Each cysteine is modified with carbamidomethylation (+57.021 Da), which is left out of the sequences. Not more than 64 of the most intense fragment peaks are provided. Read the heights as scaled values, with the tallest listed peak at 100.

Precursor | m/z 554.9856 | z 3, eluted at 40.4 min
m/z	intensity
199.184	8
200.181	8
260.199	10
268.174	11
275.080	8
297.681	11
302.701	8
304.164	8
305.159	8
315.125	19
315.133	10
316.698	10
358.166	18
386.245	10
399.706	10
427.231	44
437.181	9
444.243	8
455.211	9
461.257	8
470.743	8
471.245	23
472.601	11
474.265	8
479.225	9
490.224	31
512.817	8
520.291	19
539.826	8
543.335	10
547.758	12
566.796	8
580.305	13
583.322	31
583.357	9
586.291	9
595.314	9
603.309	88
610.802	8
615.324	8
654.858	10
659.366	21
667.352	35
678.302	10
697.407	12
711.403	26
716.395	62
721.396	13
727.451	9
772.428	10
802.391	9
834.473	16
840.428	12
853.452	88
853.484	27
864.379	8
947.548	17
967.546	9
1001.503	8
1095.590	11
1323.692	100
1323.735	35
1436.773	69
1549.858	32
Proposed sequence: ILIIDEIHLLGEER [99%]
Mods: none | Calculated mass: 1661.9352 Da | Precursor mass error: -0.2 ppm | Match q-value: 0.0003 | Taxon: Mus musculus | Neutral mass: 1661.935 Da | Cleavage: one end was not made by the enzyme | Order not shown by the fragments: I4-D5, G11-E12, E13-R14
Ions assigned: a(2) (199.18), y(2) (304.16), y(7)++ (427.23), internal-IIDE (471.25), y(4) (490.22), y(5)-NH3 (586.29), y(5) (603.31), b(6) (697.41), y(6) (716.40), y(7) (853.45), b(8) (947.55), y(9) (1095.59), y(11) (1323.69), y(12) (1436.77), y(13) (1549.86)

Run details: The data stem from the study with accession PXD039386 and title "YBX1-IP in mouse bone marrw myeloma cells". Sample source (organism): Mus musculus. Sample details: material: bone marrow myeloma cells; treatment: immunoprecipitation with anti-YBX1 antibody; extract: YBX1 immunoprecipitate, in-gel trypsin digest. Protease used: trypsin. Run on Q Exactive HF, fragmented with CID.